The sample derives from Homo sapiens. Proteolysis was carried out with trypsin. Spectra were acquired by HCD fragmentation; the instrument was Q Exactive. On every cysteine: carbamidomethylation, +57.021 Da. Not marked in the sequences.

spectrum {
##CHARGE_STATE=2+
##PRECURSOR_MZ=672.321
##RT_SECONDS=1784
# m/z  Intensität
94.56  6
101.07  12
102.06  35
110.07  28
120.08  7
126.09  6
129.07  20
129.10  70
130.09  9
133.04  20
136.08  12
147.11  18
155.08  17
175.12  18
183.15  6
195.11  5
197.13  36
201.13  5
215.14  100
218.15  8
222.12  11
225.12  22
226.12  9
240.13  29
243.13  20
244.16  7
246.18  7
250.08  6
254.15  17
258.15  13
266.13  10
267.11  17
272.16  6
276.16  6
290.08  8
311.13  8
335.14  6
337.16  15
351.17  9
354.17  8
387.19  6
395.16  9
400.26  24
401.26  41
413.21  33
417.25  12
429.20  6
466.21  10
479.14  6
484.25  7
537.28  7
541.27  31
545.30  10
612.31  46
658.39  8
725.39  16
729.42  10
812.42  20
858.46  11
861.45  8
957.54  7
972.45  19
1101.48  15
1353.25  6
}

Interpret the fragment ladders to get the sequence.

Precursor (2+) at m/z 672.321: neutral mass 1342.627 Da.

Here is the y series, read from the C-terminus and starting from water plus a proton (19.018):
y1 147.11: +128.09 = K
y2 276.16: +129.05 = E
y3 413.21: +137.05 = H
y4 484.25: +71.04 = A
y5 541.27: +57.02 = G
y6 612.31: +71.04 = A
y7 725.39: +113.08 = L/I
y8 812.42: +87.03 = S
y9 972.45: +160.03 = C(+57.02)
y10 1101.48: +129.03 = E
Intact peptide (MH+) less the final y ion: 242.15 = a gap that fits K + N (order open)

These singly charged ions give only part of the sequence: <gap 242.15>ECSLAGAHEK. Leu and Ile weigh the same, so both are written L.

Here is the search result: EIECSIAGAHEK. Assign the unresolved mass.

The gap of 242.15 is EI, calculated 242.127.
Whole peptide: calculated 1342.619 Da, measured 1342.627.

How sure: near certain, 99%
Fragment annotation:
  101.07 internal AG-CO
  102.06 a1
  110.07 imm(H)
  129.07 internal AG
  129.10 y1-H2O
  130.09 y1-NH3
  133.04 imm(C(cam))
  147.11 y1
  201.13 internal SI
  215.14 a2
  225.12 b2-H2O
  243.13 b2
  254.15 internal SIA-H2O
  258.15 y2-H2O
  266.13 internal GAH
  267.11 internal HE
  272.16 internal SIA
  276.16 y2
  290.08 internal EC
  337.16 internal AGAH
  354.17 b3-H2O
  413.21 y3
  484.25 y4
  541.27 y5
  612.31 y6
  725.39 y7
  812.42 y8
  972.45 y9
  1101.48 y10